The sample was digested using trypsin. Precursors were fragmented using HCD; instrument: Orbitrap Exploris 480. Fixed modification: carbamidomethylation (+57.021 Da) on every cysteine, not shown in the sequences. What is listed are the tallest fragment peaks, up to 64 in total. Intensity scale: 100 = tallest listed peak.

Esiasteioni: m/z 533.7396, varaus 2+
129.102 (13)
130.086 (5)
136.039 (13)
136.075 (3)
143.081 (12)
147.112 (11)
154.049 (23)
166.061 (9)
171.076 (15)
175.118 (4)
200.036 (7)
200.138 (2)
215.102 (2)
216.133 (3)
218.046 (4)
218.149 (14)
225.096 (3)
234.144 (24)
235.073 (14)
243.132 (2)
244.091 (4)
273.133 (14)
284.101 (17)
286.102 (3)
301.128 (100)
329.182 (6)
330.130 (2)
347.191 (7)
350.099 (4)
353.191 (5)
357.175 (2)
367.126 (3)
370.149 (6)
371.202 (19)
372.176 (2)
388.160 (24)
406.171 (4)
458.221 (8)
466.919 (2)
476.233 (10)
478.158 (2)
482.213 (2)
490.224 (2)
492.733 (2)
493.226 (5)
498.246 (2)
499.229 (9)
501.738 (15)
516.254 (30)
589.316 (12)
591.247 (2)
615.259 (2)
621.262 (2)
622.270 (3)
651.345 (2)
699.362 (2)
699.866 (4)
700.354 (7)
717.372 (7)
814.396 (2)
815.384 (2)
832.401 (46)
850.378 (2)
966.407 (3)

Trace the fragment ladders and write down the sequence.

Charge 2+ and m/z 533.7396 put the neutral mass of the precursor at 1065.465 Da.

y series, read from the C-terminus, beginning at water plus a proton (19.018):
y1 147.112: +128.094 = K
y2 218.149: +71.037 = A
y3 347.191: +129.042 = E
y4 476.233: +129.042 = E
y5 589.316: +113.083 = L/I
y6 717.372: +128.056 = Q
y7 832.401: +115.029 = D
Subtract the last y ion from the whole peptide (MH+): 234.07 = a mass that would fit M(+15.99) + S

b series, read from the N-terminus, beginning at a proton (1.007):
b2 235.073: +234.066 = a mass that would fit M(+15.99) + S
b3 350.099: +115.026 = D
b4 478.158: +128.059 = Q
b5 591.247: +113.089 = L/I

Result: <gap 234.066>DQLEEAK, incomplete where a mass is shown. Each L may be isoleucine.

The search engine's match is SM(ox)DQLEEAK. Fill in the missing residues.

234.066 = SM(ox) (calculated 234.067)
The peptide's calculated mass is 1065.465 Da.

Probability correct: 0.99
Interpreted peaks:
832.401	y7
501.738	parent-CH4SO²⁺
171.076	b2-CH4SO
235.073	b2
218.149	y2
129.102	y1-H2O
589.316	y5
147.112	y1
476.233	y4
458.221	y4-H2O
717.372	y6
347.191	y3
700.354	y6-NH3
329.182	y3-H2O
130.086	y1-NH3
350.099	b3
286.102	b3-CH4SO
372.176	LEE internal
478.158	b4
490.224	y8²⁺
699.362	y6-H2O
357.175	DQL internal
814.396	y7-H2O
200.138	y2-H2O
330.130	EEA internal
591.247	b5